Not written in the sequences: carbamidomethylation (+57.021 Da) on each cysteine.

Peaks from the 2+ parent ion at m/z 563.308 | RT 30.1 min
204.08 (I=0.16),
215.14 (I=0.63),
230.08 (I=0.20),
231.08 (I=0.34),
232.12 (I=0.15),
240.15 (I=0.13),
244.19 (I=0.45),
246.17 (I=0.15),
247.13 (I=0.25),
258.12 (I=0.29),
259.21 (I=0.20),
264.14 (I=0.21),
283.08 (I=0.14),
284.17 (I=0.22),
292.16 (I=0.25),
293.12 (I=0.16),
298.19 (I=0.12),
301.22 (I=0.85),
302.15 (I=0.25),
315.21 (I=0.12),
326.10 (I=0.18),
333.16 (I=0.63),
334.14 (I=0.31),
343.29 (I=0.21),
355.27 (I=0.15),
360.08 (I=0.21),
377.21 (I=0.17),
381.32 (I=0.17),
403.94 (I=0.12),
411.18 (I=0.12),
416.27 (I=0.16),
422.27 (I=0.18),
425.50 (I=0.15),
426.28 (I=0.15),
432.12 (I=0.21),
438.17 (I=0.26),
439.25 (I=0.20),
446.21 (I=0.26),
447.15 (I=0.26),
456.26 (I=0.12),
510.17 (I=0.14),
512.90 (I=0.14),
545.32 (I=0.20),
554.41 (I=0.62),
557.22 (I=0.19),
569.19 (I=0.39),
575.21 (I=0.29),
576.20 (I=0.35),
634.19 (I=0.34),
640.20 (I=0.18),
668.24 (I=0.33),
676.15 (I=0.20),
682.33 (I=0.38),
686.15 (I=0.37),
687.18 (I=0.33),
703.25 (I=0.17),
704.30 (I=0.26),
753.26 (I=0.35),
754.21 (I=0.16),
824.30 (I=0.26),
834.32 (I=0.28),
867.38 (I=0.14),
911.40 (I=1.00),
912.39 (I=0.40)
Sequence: TLSAAIMGHPK
Confidence: 99%
Other possibilities: none found
Modifications: none; Share of listed intensity explained: 35%; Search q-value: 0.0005; Measured neutral mass: 1124.601 Da; Specificity: one end was not made by the enzyme; Stretches of unproven order: G8-H9, P10-K11
Interpreted peaks:
* 215.14 = b2
* 244.19 = y2
* 284.17 = b3-H2O
* 302.15 = b3
* 377.21 = y7^2
* 438.17 = y4
* 456.26 = y9^2
* 512.90 = y10^2
* 554.41 = parent-H2O^2
* 557.22 = b6
* 569.19 = y5
* 682.33 = y6
* 753.26 = y7
* 754.21 = y7 M+1
* 824.30 = y8
* 911.40 = y9
* 912.39 = y9 M+1

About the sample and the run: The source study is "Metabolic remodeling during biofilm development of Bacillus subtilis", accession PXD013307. The sample was prepared from Bacillus subtilis subsp. subtilis NCIB 3610 = ATCC 6051 = DSM 10. Experimental condition: strain: NCIB 3610; material: pellicle biofilm cells; time: 32 h. Protein cleavage by trypsin. The data were collected using HCD fragmentation. Fragments were measured at unit resolution, so match them within 0.5 m/z.